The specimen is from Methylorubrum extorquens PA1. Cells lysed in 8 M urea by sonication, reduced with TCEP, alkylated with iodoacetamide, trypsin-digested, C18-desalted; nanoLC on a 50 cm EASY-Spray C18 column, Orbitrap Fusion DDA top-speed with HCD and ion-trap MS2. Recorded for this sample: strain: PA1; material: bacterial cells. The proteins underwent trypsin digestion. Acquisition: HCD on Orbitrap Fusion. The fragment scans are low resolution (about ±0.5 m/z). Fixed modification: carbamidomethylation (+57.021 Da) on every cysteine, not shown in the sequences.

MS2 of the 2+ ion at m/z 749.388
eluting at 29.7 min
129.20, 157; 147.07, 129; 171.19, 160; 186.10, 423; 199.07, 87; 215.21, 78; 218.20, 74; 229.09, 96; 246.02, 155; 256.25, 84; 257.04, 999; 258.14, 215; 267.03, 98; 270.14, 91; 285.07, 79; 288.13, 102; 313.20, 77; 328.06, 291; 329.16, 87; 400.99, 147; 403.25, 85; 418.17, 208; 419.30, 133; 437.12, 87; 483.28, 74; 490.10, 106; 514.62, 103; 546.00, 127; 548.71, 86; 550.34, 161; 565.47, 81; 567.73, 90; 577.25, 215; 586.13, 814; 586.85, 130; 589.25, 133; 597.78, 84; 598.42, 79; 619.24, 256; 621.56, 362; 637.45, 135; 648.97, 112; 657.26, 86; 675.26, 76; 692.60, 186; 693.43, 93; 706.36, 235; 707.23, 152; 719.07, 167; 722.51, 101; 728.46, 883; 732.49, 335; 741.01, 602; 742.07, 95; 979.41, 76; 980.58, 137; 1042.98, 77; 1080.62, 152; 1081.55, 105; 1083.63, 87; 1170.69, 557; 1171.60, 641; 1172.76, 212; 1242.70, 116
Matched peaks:
y_1 +K: 147.07
y_2 +V: 246.02
y_4 +AT: 418.17
y_11: 1170.69
y_11++: 586.13
y_12++ +A: 621.56
y_14++ +AA: 692.60
b_2 +[+43.0058]-AA: 186.10
b_3 +A: 257.04
b_4 +A: 328.06
b_10++: 483.28
b_11 +D: 1080.62
a_3 or y_2-NH3: 229.09
b_11 isotope: 1081.55
Peptide: [+43.0058]-AAAAPTGPERDATVK (0.85); else something unlisted (0.15)
Modified residues: carbamylation on the N-terminus | Calculated monoisotopic mass: 1496.7583 Da | Share of listed intensity explained: 37% | Cleavages seen: 8 of 14 | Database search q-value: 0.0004 | Precursor neutral mass: 1496.761 Da